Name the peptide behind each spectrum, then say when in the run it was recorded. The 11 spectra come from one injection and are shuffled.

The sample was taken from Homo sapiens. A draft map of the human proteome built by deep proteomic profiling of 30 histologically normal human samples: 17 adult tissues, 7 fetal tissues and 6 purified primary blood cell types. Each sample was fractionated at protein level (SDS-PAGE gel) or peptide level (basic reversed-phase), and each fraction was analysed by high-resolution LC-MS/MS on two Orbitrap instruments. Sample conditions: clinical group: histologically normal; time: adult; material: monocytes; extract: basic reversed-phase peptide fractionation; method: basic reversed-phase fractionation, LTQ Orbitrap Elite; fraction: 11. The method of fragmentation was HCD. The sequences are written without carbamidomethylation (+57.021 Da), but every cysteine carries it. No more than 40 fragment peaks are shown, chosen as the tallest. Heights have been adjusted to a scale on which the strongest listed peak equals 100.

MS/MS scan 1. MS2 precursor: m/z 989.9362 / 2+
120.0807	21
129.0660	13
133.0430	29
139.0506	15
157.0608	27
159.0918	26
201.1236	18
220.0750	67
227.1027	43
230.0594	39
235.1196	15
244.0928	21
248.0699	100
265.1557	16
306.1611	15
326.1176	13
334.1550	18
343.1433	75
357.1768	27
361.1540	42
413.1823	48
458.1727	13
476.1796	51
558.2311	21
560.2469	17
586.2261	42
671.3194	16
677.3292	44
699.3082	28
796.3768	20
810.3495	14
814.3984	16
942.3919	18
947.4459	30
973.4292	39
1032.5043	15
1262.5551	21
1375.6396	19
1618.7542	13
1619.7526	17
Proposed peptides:
1. CSLDQLDDAFHPEWFV [confident]
Fragment assignments: F immonium = 120.0807 | a1 = 133.0430 | W immonium = 159.0918 | internal SL = 201.1236 | a2 = 220.0750 | internal PE = 227.1027 | b2-H2O = 230.0594 | internal HP = 235.1196 | internal DQ = 244.0928 | b2 = 248.0699 | y2 = 265.1557 | internal WF-CO = 306.1611 | internal WF = 334.1550 | b3-H2O = 343.1433 | internal LDQ = 357.1768 | b3 = 361.1540 | internal PEW = 413.1823 | b4-H2O = 458.1727 | b4 = 476.1796 | b5-H2O = 586.2261 | y5 = 677.3292 | b6-H2O = 699.3082 | y6-H2O = 796.3768 | y6 = 814.3984 | y8 = 1032.5043 | y10 = 1262.5551 | y11 = 1375.6396
Retention time: 74.8 min

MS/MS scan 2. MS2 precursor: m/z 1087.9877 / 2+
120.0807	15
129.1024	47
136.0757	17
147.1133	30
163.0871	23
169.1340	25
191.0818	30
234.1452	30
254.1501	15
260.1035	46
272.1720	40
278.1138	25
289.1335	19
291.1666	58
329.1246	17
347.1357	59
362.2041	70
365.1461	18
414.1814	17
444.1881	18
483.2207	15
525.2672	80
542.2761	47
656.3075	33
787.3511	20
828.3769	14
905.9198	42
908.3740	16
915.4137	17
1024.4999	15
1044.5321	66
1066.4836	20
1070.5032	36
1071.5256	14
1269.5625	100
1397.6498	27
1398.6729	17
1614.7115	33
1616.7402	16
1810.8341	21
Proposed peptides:
1. (carb)-FSSPVGCKPEQQMMYAGSK [confident]
Fragment assignments: F immonium = 120.0807 | y1-H2O = 129.1024 | Y immonium = 136.0757 | y1 = 147.1133 | a1 = 163.0871 | b1 = 191.0818 | y2 = 234.1452 | internal PVG = 254.1501 | b2-H2O = 260.1035 | b2 = 278.1138 | internal CK = 289.1335 | y3 = 291.1666 | b3-H2O = 347.1357 | y4 = 362.2041 | b3 = 365.1461 | internal PVGC = 414.1814 | b4-H2O = 444.1881 | internal PEQQ = 483.2207 | y5 = 525.2672 | internal PVGCK = 542.2761 | y6 = 656.3075 | y7 = 787.3511 | y16(2+) = 905.9198 | y8 = 915.4137 | y11 = 1269.5625 | y12 = 1397.6498 | y14 = 1614.7115 | y16 = 1810.8341
Retention time: 45.4 min

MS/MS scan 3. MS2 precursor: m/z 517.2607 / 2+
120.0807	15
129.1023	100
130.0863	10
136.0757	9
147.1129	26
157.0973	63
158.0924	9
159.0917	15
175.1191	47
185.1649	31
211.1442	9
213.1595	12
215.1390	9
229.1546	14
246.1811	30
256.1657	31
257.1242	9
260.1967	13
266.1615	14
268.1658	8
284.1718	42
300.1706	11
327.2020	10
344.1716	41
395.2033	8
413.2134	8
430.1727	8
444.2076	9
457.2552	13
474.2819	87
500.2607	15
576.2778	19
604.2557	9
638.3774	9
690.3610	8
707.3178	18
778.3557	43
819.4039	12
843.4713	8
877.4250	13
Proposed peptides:
1. (carb)-LVAMYEHK [confident]
Fragment assignments: a1 = 129.1023 | y1-NH3 = 130.0863 | Y immonium = 136.0757 | y1 = 147.1129 | b1 = 157.0973 | b2 = 256.1657 | y2-H2O = 266.1615 | y2 = 284.1718 | b3 = 327.2020 | y3-H2O = 395.2033 | y3 = 413.2134 | internal YEH = 430.1727 | b7(2+) = 444.2076 | y4 = 576.2778 | y5 = 707.3178 | y6 = 778.3557 | y7 = 877.4250
Retention time: 45.6 min

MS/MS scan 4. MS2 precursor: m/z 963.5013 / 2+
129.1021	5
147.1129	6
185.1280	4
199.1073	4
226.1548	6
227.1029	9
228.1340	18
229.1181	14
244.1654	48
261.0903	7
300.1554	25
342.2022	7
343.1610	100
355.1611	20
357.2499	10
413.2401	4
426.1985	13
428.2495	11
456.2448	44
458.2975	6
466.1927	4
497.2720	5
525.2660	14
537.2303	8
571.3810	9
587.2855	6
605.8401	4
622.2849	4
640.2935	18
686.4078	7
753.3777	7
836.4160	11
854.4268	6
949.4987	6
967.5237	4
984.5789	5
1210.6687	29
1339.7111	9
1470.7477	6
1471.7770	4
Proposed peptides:
1. (carb)-ALDLMEPEQAVDLTLPK [confident]
Fragment assignments: y1-H2O = 129.1021 | y1 = 147.1129 | internal EP-CO = 199.1073 | y2-H2O = 226.1548 | internal EP = 227.1029 | b2 = 228.1340 | internal LD = 229.1181 | y2 = 244.1654 | internal ME = 261.0903 | internal LDL = 342.2022 | b3 = 343.1610 | internal PEQ = 355.1611 | y3 = 357.2499 | internal PEQA = 426.1985 | a4 = 428.2495 | b4 = 456.2448 | y4 = 458.2975 | internal PEQAV = 525.2660 | y5 = 571.3810 | b5 = 587.2855 | y11(2+) = 605.8401 | internal PEQAVD = 640.2935 | y6 = 686.4078 | y9 = 984.5789 | y11 = 1210.6687 | y12 = 1339.7111 | y13 = 1470.7477
Retention time: 74.8 min

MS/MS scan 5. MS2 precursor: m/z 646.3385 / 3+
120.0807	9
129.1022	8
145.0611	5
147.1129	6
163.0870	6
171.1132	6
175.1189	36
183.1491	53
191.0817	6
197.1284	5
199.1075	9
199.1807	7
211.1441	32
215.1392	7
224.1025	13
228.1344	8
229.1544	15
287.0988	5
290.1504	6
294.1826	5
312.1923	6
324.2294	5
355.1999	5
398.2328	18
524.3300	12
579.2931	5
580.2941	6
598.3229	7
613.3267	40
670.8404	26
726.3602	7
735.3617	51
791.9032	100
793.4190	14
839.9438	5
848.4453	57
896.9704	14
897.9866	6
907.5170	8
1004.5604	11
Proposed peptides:
1. (carb)-TPLLEDALMDRDLVHR [confident]
Fragment assignments: b1 = 145.0611 | y1 = 175.1189 | internal PL-CO = 183.1491 | internal PL = 211.1441 | b2-H2O = 224.1025 | internal PLL = 324.2294 | b3 = 355.1999 | y6(2+) = 398.2328 | y4 = 524.3300 | y10(2+) = 613.3267 | y11(2+) = 670.8404 | y12-H2O(2+) = 726.3602 | y12(2+) = 735.3617 | y13(2+) = 791.9032 | y14(2+) = 848.4453 | y15(2+) = 896.9704
Retention time: 64.3 min

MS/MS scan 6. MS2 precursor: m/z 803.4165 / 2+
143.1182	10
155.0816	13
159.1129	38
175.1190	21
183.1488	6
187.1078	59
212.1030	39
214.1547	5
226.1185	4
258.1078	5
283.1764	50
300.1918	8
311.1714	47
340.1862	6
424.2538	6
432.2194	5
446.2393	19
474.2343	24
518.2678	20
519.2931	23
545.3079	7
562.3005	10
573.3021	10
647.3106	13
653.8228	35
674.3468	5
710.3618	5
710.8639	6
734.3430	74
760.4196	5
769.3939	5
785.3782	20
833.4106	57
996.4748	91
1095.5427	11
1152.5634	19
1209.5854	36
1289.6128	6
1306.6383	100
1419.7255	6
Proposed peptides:
1. SVLPGGVYVSETQNR [confident]
Fragment assignments: internal PG = 155.0816 | a2 = 159.1129 | y1 = 175.1190 | b2 = 187.1078 | internal PGG = 212.1030 | b3 = 300.1918 | internal PGGV = 311.1714 | internal PGGVY = 474.2343 | y4 = 518.2678 | internal PGGVYV = 573.3021 | y5 = 647.3106 | y12(2+) = 653.8228 | y13(2+) = 710.3618 | y13(2+)+i = 710.8639 | y6 = 734.3430 | y7 = 833.4106 | y8 = 996.4748 | y9 = 1095.5427 | y10 = 1152.5634 | y11 = 1209.5854 | y12-NH3 = 1289.6128 | y12 = 1306.6383 | y13 = 1419.7255
Retention time: 38.1 min

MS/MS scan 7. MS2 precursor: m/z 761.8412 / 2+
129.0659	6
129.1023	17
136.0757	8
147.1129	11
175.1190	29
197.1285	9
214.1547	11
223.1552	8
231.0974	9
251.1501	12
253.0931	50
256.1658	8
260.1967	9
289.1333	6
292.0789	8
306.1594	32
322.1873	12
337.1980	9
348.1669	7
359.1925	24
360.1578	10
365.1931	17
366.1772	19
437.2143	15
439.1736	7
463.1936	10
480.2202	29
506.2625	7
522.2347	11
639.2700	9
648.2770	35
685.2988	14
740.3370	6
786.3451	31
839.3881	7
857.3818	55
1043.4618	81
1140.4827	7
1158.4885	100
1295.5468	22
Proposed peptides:
1. (carb)-ALHDWATYSEMR [confident]
Fragment assignments: Y immonium = 136.0757 | y1 = 175.1190 | internal LH-CO = 223.1552 | internal LH = 251.1501 | internal HD = 253.0931 | y2-NH3 = 289.1333 | y2 = 306.1594 | a3 = 337.1980 | b3 = 365.1931 | internal LHD = 366.1772 | internal HDW = 439.1736 | b4 = 480.2202 | y4 = 522.2347 | y10-H2O(2+) = 639.2700 | y10(2+) = 648.2770 | y5 = 685.2988 | y6 = 786.3451 | y7 = 857.3818 | y8 = 1043.4618 | y9-H2O = 1140.4827 | y9 = 1158.4885 | y10 = 1295.5468
Retention time: 55.8 min

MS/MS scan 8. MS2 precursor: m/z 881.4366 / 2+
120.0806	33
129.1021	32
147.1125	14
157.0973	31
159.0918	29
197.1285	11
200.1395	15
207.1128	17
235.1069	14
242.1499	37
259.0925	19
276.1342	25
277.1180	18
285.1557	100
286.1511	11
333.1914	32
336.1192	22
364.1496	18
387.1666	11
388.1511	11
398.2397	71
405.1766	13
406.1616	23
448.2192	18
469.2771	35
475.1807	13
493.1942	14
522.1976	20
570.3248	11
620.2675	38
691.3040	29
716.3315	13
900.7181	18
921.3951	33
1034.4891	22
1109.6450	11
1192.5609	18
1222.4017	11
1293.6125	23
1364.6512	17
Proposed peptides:
1. (carb)-IQLATSAITEAGDDWK [confident]
Fragment assignments: a1 = 129.1021 | y1 = 147.1125 | b1 = 157.0973 | W immonium = 159.0918 | internal QL = 242.1499 | b2 = 285.1557 | y2 = 333.1914 | b3 = 398.2397 | y3 = 448.2192 | b4 = 469.2771 | b5 = 570.3248 | y5 = 620.2675 | y6 = 691.3040 | y8 = 921.3951
Retention time: 74.4 min

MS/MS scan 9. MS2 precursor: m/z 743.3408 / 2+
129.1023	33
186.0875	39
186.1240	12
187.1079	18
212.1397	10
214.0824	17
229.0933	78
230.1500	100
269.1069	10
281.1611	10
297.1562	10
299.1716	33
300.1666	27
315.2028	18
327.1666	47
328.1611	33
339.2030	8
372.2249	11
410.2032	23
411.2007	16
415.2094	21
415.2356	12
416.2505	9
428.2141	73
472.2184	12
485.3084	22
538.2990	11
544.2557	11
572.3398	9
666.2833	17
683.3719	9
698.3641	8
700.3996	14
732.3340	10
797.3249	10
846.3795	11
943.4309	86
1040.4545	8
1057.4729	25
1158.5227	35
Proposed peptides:
1. (carb)-ANVTNPNSTEHMK [confident]
Fragment assignments: y1-H2O = 129.1023 | b2 = 229.0933 | a3 = 300.1666 | b3 = 328.1611 | b4-H2O = 411.2007 | y3 = 415.2094 | y8(2+) = 472.2184 | y4 = 544.2557 | internal PNSTEH = 666.2833 | y6 = 732.3340 | y7 = 846.3795 | y8 = 943.4309 | y9-NH3 = 1040.4545 | y9 = 1057.4729 | y10 = 1158.5227
Retention time: 15.0 min

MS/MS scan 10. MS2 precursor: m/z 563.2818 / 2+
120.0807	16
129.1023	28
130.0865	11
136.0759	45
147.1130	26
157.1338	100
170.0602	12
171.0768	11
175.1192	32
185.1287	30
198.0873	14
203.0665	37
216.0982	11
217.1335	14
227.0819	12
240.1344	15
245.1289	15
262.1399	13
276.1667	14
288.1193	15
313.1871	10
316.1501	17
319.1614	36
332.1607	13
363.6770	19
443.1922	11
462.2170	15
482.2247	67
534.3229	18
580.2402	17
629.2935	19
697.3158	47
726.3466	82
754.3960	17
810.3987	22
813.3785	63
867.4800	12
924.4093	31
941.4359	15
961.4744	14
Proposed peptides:
1. ALQSPFYGDK [confident]
Fragment assignments: F immonium = 120.0807 | y1-H2O = 129.1023 | y1-NH3 = 130.0865 | Y immonium = 136.0759 | y1 = 147.1130 | a2 = 157.1338 | b2 = 185.1287 | internal QS-H2O = 198.0873 | internal QS = 216.0982 | internal PF-CO = 217.1335 | internal PF = 245.1289 | y2 = 262.1399 | b3 = 313.1871 | y3 = 319.1614 | internal SPF = 332.1607 | y6(2+) = 363.6770 | y8-H2O(2+) = 462.2170 | y4 = 482.2247 | internal PFYGD = 580.2402 | y5 = 629.2935 | y6 = 726.3466 | y7 = 813.3785 | y8-NH3 = 924.4093 | y8 = 941.4359
Retention time: 32.3 min

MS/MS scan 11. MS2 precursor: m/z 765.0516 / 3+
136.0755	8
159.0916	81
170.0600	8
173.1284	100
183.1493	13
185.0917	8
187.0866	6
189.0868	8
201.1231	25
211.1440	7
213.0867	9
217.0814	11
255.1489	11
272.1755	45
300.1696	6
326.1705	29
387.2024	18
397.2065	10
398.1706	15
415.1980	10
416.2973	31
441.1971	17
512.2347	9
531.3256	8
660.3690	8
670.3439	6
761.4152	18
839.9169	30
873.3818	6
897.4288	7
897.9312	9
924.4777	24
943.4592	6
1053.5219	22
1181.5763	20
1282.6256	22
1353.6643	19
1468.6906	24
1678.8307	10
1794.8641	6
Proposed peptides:
1. TVWIDPLDATQEYTEDLRK [confident]
Fragment assignments: Y immonium = 136.0755 | W immonium = 159.0916 | a2 = 173.1284 | internal PL-CO = 183.1493 | internal DP-CO = 185.0917 | b2 = 201.1231 | internal PL = 211.1440 | internal DP = 213.0867 | internal WI-CO = 272.1755 | internal WI = 300.1696 | internal IDP = 326.1705 | b3 = 387.2024 | internal PLDA = 397.2065 | internal WID = 415.1980 | y3 = 416.2973 | internal DPLD = 441.1971 | y4 = 531.3256 | y5 = 660.3690 | y6 = 761.4152 | y14(2+) = 839.9169 | y15(2+) = 897.4288 | y15(2+)+i = 897.9312 | y7 = 924.4777 | y8 = 1053.5219 | y9 = 1181.5763 | y10 = 1282.6256 | y11 = 1353.6643 | y12 = 1468.6906 | y14 = 1678.8307
Retention time: 64.4 min